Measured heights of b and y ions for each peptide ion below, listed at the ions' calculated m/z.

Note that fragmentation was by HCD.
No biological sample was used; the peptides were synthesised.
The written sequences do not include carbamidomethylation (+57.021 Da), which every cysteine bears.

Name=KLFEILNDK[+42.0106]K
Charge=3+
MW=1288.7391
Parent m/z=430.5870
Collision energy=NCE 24
          mz        Abund          ion
     147.113            3           y1
     242.186            2           b2
     273.648            4         y4++
     317.218           23           y2
     330.190           10         y5++
     389.255            3           b3
     432.245           17           y3
     518.297           35           b4
     546.288          100           y4
     631.381           86           b5
     659.372           29           y5
     744.465            5           b6
     772.456            2           y6

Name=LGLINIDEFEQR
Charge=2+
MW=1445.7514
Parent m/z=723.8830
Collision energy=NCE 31
          mz        Abund          ion
     171.113           10           b2
     175.119            9           y1
     284.197           57           b3
     303.178           11           y2
     397.281            6           b4
     432.220            6           y3
     511.324            8           b5
     579.289           14           y4
     582.288            2         y9++
     624.408            5           b6
     708.331           21           y5
     823.358           76           y6
     936.442           36           y7
    1050.485          100           y8
    1163.569           21           y9
    1333.675            5          y11

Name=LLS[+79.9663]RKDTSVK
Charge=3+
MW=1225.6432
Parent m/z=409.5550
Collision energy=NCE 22
          mz        Abund          ion
     147.113          100           y1
     227.175           53           b2
     246.181           12           y2
     333.213           17           y3
     339.195           45         y6++
     339.689           16         b5++
     394.174           12           b3
     397.202           25         b6++
     417.246           66         y7++
     434.261           77           y4
     491.242            8         b8++
     540.776           23         b9++
     549.288           50           y5
     557.287           71         y9++

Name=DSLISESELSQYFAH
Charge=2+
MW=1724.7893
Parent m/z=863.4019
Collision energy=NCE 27
          mz        Abund          ion
     156.077           22           y1
     203.066            9           b2
     227.114           16           y2
     316.150          100           b3
     374.182           27           y3
     429.234           36           b4
     516.266           12           b5
     537.246           27           y4
     645.309            5           b6
     649.288            4        y11++
     665.304           15           y5
     705.830            7        y12++
     732.341            7           b7
     752.336           54           y6
     762.372            3        y13++
     861.384            5           b8
     865.420           34           y7
     974.468            7           b9
     994.463           20           y8
    1081.495           49           y9
    1210.537           22          y10
    1297.570           92          y11
    1410.654           11          y12

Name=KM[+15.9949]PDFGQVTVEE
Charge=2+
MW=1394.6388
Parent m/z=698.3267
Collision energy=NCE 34
          mz        Abund          ion
     148.060           63           y1
     276.138           54           b2
     277.103           60           y2
     346.657           26         b6++
     376.171           14           y3
     410.687           43         b7++
     460.221           14         b8++
     477.219            9           y4
     488.217           23           b4
     510.745           40         b9++
     560.279            3        b10++
     635.286           26           b5
     692.307           26           b6
     820.366          100           b7
     919.434           29           b8
    1020.482           23           b9
    1119.550           11          b10

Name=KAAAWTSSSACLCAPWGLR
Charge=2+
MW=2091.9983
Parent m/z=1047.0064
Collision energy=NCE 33
          mz        Abund          ion
     175.119           44           y1
     271.176           35           b3
     342.214           65           b4
     345.224            8           y3
     528.293           39           b5
     531.304            9           y4
     628.357           96           y5
     629.341           47           b6
     699.394           35           y6
     859.424           52           y7
     972.508           27           y8
    1132.539           53           y9
    1203.576           43          y10
    1290.608           55          y11
    1377.640           66          y12
    1464.672           89          y13
    1465.656           49          b14
    1565.720          100          y14
    1751.799           13          y15

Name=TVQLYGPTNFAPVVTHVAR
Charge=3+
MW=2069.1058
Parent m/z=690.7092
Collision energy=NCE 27
          mz        Abund          ion
     175.119            9           y1
     201.123           26           b2
     329.182           53           b3
     439.764           28         y8++
     442.266           18           b4
     475.283            6         y9++
     482.283            5           y4
     583.331           13           y5
     605.329           10           b5
     605.838            7        y11++
     662.351           13           b6
     704.888           38        y13++
     733.399           64        y14++
     781.468            4           y7
     814.931           74        y15++
     871.473           38        y16++
     878.521          100           y8
     935.502           19        y17++
     949.558           27           y9
     974.494            5           b9
    1096.626            9          y10
    1210.669            8          y11

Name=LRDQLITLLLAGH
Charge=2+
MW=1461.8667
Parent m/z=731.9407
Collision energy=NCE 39
          mz        Abund          ion
     156.077          100           y1
     213.098           64           y2
     270.192            3           b2
     284.135           28           y3
     370.227            1         b6++
     385.219            8           b3
     397.219           10           y4
     420.751            6         b7++
     477.293            3         b8++
     510.303            3           y5
     513.278            3           b4
     626.362            6           b5
     724.435            1           y7
     739.446            6           b6
     840.494           14           b7
     953.578           22           b8
    1066.662           23           b9
    1179.746           12          b10
    1250.783            7          b11
    1307.805           12          b12

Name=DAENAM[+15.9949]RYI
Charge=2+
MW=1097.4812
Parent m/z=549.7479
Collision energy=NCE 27
          mz        Abund          ion
     132.102           14           y1
     187.071           86           b2
     295.165           13           y2
     316.114           33           b3
     335.173            4         y5++
     392.195            7         y6++
     402.669           11         b7++
     430.157            9           b4
     451.266           33           y3
     456.716           10         y7++
     492.234            3         y8++
     501.194           13           b5
     598.302           50           y4
     648.229            2           b6
     669.339           61           y5
     783.382          100           y6
     804.331           17           b7
     912.424           45           y7
     967.394           14           b8

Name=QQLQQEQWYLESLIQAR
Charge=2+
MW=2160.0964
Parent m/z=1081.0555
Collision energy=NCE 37
          mz        Abund          ion
     175.119           51           y1
     246.156           22           y2
     257.124           69           b2
     370.208           47           b3
     374.215           47           y3
     487.299           34           y4
     498.267            9           b4
     600.383           21           y5
     626.326            2           b5
     687.415           86           y6
     755.368            2           b6
     816.457           56           y7
     929.541           76           y8
    1092.605          100           y9
    1278.684           80          y10
    1406.743           51          y11
    1535.785           39          y12
    1663.844           28          y13
    1791.902           13          y14
    1904.986           12          y15

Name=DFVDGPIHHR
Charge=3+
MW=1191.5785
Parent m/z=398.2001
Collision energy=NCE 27
          mz        Abund          ion
     175.119           20           y1
     225.122            7         y3++
     263.103           23           b2
     281.664            3         y4++
     312.178           26           y2
     330.190           19         y5++
     358.701          100         y6++
     416.215           59         y7++
     449.237           40           y3
     465.749           36         y8++
     562.321           10           y4
     659.374            6           y5
     716.395           15           y6
     831.422           13           y7

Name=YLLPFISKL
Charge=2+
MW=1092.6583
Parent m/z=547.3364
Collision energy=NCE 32
          mz        Abund          ion
     132.102            1           y1
     260.197            9           y2
     277.155          100           b2
     347.229           19           y3
     352.721           28         y6++
     390.239            4           b3
     409.263            8         y7++
     460.313           13           y4
     607.381           11           y5
     634.360            1           b5
     704.434           83           y6
     817.518           37           y7
     930.602            5           y8

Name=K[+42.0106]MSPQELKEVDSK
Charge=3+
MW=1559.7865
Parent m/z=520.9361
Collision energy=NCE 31
          mz        Abund          ion
     147.113            8           y1
     234.145           75           y2
     302.153           23           b2
     349.172            6           y3
     353.193            2         y6++
     389.185           22           b3
     409.735            5         y7++
     448.240            6           y4
     538.285            6         y9++
     557.284            6         b9++
     577.283           13           y5
     586.812           64        y10++
     606.818            1        b10++
     614.297            4           b5
     630.328          100        y11++
     664.332           11        b11++
     695.848           29        y12++
     705.378           15           y6
     743.339            6           b6
     818.462            9           y7
     856.423            5           b7
     947.504            9           y8
    1075.563            4           y9
    1113.561            2           b9
    1172.616            4          y10